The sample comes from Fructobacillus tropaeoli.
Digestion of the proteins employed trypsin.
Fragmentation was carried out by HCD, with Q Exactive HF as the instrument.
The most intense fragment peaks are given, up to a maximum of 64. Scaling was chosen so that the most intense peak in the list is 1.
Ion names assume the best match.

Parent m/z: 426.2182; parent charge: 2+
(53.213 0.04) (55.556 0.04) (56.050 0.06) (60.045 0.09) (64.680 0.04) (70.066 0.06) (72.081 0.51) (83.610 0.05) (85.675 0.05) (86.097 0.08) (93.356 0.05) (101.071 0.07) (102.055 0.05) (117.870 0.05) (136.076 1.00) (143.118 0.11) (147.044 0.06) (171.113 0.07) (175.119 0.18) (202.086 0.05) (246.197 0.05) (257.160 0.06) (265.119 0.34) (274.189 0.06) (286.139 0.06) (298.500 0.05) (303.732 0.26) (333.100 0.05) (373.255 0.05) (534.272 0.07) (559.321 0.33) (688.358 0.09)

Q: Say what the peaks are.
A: 136.076 is immonium Y | 72.081 is immonium V | 265.119 is a_2 | 559.321 is y_5 | 175.119 is y_1 | 688.358 is y_6 | 286.139 is int GEV | 274.189 is y_2 | 257.160 is y_2-NH3 | 102.055 is immonium E | 373.255 is y_3

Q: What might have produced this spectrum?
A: YEGEVVR (0.99)